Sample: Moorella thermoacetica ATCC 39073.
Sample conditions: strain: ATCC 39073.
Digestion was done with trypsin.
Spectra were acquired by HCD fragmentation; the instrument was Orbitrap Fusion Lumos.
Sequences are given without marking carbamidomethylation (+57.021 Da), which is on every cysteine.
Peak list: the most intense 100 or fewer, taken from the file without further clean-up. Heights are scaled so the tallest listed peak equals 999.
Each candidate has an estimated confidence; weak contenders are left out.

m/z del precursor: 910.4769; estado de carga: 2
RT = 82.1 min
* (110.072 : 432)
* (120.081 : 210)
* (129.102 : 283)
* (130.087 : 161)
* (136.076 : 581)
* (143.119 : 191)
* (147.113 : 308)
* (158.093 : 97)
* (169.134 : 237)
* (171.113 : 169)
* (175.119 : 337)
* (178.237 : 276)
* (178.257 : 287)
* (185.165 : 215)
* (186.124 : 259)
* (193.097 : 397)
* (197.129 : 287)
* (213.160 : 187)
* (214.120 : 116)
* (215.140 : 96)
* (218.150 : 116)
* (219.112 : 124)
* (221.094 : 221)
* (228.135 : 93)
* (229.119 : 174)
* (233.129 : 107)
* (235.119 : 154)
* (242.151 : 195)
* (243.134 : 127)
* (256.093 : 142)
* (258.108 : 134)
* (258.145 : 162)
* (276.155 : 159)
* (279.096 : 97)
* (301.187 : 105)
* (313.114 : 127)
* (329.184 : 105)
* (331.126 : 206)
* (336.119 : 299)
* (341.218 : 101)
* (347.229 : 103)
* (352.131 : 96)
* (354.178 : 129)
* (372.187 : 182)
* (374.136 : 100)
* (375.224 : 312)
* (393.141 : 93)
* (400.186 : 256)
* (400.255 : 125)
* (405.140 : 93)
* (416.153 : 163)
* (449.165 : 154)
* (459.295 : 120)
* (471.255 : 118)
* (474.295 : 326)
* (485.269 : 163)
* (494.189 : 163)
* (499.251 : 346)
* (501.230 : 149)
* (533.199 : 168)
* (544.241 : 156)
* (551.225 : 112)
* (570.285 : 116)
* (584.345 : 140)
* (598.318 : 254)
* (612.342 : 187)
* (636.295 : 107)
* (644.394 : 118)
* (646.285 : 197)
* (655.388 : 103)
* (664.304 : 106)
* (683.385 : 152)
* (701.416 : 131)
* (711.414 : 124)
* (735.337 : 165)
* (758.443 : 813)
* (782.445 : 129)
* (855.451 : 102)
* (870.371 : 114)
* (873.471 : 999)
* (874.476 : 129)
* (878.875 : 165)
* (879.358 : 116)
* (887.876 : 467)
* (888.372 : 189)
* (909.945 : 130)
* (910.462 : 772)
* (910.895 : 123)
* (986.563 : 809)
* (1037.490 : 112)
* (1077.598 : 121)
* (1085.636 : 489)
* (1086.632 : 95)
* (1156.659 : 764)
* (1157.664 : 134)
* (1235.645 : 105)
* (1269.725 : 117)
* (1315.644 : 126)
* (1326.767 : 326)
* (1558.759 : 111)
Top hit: GYDSAGIAVLN[Deamidated]GGGLVVEK (99%)
Chemical formula: C80H130N20O28
Precursor mass error: +1.6 ppm
Fragment annotation: 147.113 (y1), 276.155 (y2), 375.224 (y3), 474.295 (y4), 644.394 (y6), 701.416 (y7), 758.443 (y8), 873.471 (y9), 986.563 (y10), 1085.636 (y11), 1156.659 (y12), 1269.725 (y13), 1326.767 (y14), 221.094 (b2), 336.119 (b3), 494.189 (b5), 664.304 (b7), 735.337 (b8), 129.102 (y1-H2O), 130.087 (y1-NH3), 258.145 (y2-H2O), 855.451 (y9-H2O), 485.269 (y10-NH3^2), 405.140 (b4-H2O), 533.199 (b6-H2O), 646.285 (b7-H2O), 193.097 (a2), 143.119 (int GI-CO), 171.113 (int GI), 185.165 (int VL-CO), 213.160 (int VL), 228.135 (int GGL), 229.119 (int LN[Deamidated]), 242.151 (int AGI), 279.096 (int YD), 329.184 (int SAGI), 331.126 (int DSAG), 341.218 (int GIAV), 136.076 (immonium Y), 874.476 (y9+i), 1086.632 (y11+i), 1157.664 (y12+i)